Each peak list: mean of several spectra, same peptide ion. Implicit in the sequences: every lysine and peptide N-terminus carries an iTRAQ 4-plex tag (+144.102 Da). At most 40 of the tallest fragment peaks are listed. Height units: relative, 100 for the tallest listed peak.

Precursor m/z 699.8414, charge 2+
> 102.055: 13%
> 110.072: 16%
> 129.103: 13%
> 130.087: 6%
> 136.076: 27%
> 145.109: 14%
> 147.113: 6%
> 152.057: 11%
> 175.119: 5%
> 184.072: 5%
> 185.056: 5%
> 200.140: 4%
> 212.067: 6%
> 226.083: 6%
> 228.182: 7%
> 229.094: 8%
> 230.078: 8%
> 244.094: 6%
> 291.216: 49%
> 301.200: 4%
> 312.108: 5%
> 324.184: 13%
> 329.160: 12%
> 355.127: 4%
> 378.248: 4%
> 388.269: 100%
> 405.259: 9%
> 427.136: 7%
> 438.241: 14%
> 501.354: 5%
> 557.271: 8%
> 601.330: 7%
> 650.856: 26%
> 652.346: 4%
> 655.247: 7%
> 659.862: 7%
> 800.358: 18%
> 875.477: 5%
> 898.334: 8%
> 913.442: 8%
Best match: S[Phospho]DLDNEIPK 99%
Monoisotopic mass: 1397.6683 Da; Explained intensity: 61%; Order not shown by the fragments: L3-D4, N5-E6
Assignments: imm(E) = 102.055, intact tag = 145.109, int NE-H2O = 226.083, int DN = 230.078, int NE = 244.094, y1 = 291.216, b1 = 312.108, b2-H3PO4 = 329.160, y2 = 388.269, b2 = 427.136, y3 = 501.354, b4-H3PO4 = 557.271, precursor-H3PO4++ = 650.856, b4 = 655.247, b6-H3PO4 = 800.358, b6 = 898.334, b7-H3PO4 = 913.442

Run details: Material from Plasmodium falciparum was analysed. Precursor fragmentation: HCD.